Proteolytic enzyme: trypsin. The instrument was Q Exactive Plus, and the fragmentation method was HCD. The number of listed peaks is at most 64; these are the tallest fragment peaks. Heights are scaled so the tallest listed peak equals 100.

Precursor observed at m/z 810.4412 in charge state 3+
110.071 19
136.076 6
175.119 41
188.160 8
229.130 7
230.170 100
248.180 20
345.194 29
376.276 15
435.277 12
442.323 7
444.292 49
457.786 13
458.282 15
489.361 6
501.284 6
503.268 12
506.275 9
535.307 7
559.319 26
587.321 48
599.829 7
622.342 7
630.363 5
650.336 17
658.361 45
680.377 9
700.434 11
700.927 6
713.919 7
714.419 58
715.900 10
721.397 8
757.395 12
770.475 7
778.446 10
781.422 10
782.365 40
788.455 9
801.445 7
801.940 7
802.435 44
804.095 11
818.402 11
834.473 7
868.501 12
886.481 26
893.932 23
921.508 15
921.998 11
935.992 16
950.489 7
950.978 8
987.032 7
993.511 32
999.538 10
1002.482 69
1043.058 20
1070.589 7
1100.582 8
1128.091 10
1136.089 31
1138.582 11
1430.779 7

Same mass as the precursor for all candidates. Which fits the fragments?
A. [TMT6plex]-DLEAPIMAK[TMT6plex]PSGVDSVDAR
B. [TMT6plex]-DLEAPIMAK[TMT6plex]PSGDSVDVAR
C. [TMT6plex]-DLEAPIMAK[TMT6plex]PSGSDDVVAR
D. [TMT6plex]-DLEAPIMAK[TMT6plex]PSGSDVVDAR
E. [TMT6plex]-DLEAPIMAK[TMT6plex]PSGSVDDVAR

C; [TMT6plex]-DLEAPIMAK[TMT6plex]PSGSDDVVAR.

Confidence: firm, 99%
Fragment ions:
175.119 → y1
229.130 → y2-NH3
230.170 → intact tag
345.194 → b1
444.292 → y4
458.282 → b2
559.319 → y5
587.321 → b3
630.363 → a4
658.361 → b4
680.377 → y11 2+
714.419 → b9 2+
715.900 → y12 2+
770.475 → internal-PIMAK[TMT6plex]
781.422 → y13 2+
818.402 → y8
868.501 → b6
886.481 → y15 2+
921.998 → y16 2+
935.992 → b14 2+
993.511 → b15 2+
999.538 → b7
1002.482 → y10
1043.058 → b16 2+
1070.589 → b8
1128.091 → b18 2+
1430.779 → y12